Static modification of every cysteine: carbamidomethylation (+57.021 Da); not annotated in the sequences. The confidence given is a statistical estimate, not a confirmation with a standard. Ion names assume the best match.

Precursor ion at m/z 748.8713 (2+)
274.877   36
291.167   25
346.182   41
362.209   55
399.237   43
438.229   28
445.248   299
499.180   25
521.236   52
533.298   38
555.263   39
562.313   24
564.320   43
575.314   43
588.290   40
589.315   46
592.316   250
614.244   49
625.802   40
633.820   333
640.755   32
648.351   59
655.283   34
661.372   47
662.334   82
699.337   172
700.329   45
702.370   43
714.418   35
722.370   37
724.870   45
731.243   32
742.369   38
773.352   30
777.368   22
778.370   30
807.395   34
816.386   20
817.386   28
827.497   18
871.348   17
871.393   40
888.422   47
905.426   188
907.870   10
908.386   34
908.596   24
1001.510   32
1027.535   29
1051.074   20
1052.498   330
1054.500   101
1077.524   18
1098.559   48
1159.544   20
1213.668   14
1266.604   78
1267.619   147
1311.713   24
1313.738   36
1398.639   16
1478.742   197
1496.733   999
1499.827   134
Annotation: y3+ +SGK = 291.167, y5+ +LE = 533.298, y6+ +E = 662.334, y7+ +D = 777.368, y8+ +Q = 905.426, y9+ +F = 1052.498, y10+ +K(hib) = 1266.604, y10++ = 633.820, y11++ +M = 699.337, b3+ +VMK(hib) = 445.248, b4+ +F = 592.316, b8+ = 1077.524, b5-H2O+ = 702.370, b6-H2O+ = 817.386, a4+ = 564.320, prec+ = 1496.733
Proposed peptides:
1. VMK(hib)FQDELESGK: 90%
Error: +3.5 ppm | Intensity explained: 59% | Bonds covered: 9 of 11 | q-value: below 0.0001 | Protein match: U2 snRNP-associated SURP motif-containing protein (U2surp, Q6NV83) | Protein positions: 851-862 | Stretches of unproven order: S10-K12

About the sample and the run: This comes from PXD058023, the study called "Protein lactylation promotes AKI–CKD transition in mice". Origin (species): Mus musculus. Recorded for this sample: material: kidney. The protease here was trypsin. What were the spectra measured on? timsTOF Pro. Note that fragments of known charge are reported as if singly charged.